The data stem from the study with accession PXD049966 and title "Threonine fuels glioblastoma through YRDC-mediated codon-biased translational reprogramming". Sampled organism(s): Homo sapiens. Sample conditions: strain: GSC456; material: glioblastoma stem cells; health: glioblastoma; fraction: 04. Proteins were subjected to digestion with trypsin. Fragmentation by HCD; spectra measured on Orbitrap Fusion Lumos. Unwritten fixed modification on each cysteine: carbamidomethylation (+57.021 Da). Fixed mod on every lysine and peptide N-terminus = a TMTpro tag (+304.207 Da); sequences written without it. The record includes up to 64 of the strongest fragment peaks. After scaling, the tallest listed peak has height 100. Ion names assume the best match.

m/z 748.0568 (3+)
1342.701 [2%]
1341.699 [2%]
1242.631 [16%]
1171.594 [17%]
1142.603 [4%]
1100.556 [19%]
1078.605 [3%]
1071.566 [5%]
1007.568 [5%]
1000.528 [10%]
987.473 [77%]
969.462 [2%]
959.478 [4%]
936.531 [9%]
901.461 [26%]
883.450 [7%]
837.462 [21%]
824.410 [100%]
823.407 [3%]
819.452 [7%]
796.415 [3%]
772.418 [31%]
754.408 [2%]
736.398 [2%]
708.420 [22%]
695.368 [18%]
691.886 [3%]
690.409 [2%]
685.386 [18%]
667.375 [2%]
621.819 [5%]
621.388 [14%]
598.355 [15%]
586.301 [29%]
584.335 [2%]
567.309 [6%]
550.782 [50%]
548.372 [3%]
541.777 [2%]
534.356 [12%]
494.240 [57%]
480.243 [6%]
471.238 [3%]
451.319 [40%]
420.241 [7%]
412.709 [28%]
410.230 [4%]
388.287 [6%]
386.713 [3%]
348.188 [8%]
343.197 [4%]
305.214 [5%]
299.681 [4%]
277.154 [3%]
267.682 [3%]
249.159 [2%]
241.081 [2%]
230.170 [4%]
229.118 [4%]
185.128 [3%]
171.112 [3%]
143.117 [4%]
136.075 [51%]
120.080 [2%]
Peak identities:
Imm-F: 120.080
Imm-Y: 136.075
int(AV-CO): 143.117
int(AV): 171.112
int(LA): 185.128
int(VE): 229.118
int(YL-CO): 249.159
y2-CH4SO^2: 267.682
int(YL): 277.154
y2^2: 299.681
cleaved tag: 305.214
y3^2: 343.197
y4^2: 386.713
b1: 420.241
y1: 451.319
y2-CH4SO: 534.356
b2: 567.309
y2: 598.355
y3-CH4SO: 621.388
a3: 667.375
y3: 685.386
b3: 695.368
y4-CH4SO: 708.420
y4-H2O: 754.408
y4: 772.418
a4: 796.415
b4: 824.410
y5-CH4SO: 837.462
y5-H2O: 883.450
y5: 901.461
y6-CH4SO: 936.531
a5: 959.478
b5-H2O: 969.462
b5: 987.473
y6: 1000.528
y7-CH4SO: 1007.568
y7: 1071.566
y8-CH4SO: 1078.605
b6: 1100.556
y8: 1142.603
b7: 1171.594
b8: 1242.631
b9: 1341.699
b9 iso1: 1342.701
Top hit: DFQEYLAAVESSM(+15.99)K 99%
Mods: oxidation on M13
Formula: C87[13C]14H158N18[15N]4O32S
Matched intensity: 73%
Precursor neutral mass: 2241.149 Da
Order not shown by the fragments: none